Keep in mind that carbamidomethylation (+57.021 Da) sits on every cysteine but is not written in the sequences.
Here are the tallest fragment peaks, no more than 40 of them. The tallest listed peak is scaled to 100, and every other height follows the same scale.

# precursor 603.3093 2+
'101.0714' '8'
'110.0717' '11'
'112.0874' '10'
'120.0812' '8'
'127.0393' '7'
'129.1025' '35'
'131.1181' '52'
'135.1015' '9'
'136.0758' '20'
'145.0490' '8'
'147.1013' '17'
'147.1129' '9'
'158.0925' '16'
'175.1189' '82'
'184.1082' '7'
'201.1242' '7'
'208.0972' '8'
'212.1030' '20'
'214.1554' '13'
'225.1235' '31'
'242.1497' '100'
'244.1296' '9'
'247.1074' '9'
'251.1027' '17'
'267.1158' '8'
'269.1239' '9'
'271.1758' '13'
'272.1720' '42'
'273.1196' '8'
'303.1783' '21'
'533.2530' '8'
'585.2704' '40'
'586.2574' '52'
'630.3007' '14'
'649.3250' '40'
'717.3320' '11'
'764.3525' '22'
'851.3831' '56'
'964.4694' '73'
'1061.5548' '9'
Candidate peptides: {"LQLSDGSTQTR": "99%"}
Modified residues: none; Formula: C48H84N16O20; Monoisotopic mass: 1204.6048 Da; Mass error: -0.6 ppm; Intensity explained: 49%; Backbone bonds with an ion: 5 of 10; From protein: C-type lectin domain-containing protein (CHLRE_12g552300v5, A0A2K3D619); Protein positions: 114-124; Species: Chlamydomonas reinhardtii; Precursor neutral mass: 1204.604 Da; Order not shown by the fragments: L1-Q2, G6-T10
Marked peaks: 101.0714 imm Q, 112.0874 imm R-NH3, 158.0925 y(1)-NH3+, 175.1189 y(1)+, 201.1242 LS internal, 214.1554 a(2)+, 225.1235 b(2)-NH3+, 242.1497 b(2)+, 649.3250 y(6)+, 764.3525 y(7)+, 851.3831 y(8)+, 964.4694 y(9)+

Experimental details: Organism(s): Chlamydomonas reinhardtii. The study asks how different transition zone proteins control the protein composition of cilia in Chlamydomonas reinhardtii. Cilia were isolated from wild type and three transition zone mutants (tctn1, cep290, nphp4) and profiled by label-free proteomics. Protease for the digest: trypsin. The instrument was Q Exactive HF, and the fragmentation method was HCD.